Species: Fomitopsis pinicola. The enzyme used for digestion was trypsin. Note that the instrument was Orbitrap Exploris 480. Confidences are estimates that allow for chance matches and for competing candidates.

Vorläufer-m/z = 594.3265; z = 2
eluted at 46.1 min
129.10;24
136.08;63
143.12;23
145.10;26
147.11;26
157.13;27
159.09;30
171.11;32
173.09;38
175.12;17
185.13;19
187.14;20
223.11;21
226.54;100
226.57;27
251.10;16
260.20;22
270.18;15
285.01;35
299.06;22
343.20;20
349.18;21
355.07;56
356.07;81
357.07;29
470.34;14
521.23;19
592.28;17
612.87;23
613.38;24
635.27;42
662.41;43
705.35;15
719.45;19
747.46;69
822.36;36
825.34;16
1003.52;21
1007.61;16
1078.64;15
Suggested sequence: IAGQLLMADGAK (0.90)
Formula: C51H90N14O16S
Error: +0.4 ppm
Bonds covered: 4 of 11
Protein: amidase (FOMPIDRAFT_86402, S8DNA7)
Protein positions: 342-353
Measured neutral mass: 1186.638 Da
Order not fixed by the main ion series: I1-A2, G3-L5, M7-A11
Explained peaks:
129.10;24 <y1-H2O>
136.08;63 <none>
143.12;23 <none>
145.10;26 <none>
147.11;26 <y1>
157.13;27 <a2>
159.09;30 <none>
171.11;32 <none>
173.09;38 <none>
175.12;17 <none>
185.13;19 <b2>
187.14;20 <none>
223.11;21 <none>
226.54;100 <none>
226.57;27 <none>
251.10;16 <none>
260.20;22 <none>
270.18;15 <none>
285.01;35 <none>
299.06;22 <none>
343.20;20 <none>
349.18;21 <none>
355.07;56 <none>
356.07;81 <none>
357.07;29 <none>
470.34;14 <none>
521.23;19 <none>
592.28;17 <y6>
612.87;23 <none>
613.38;24 <none>
635.27;42 <none>
662.41;43 <none>
705.35;15 <y7>
719.45;19 <none>
747.46;69 <none>
822.36;36 <none>
825.34;16 <none>
1003.52;21 <y10>
1007.61;16 <none>
1078.64;15 <none>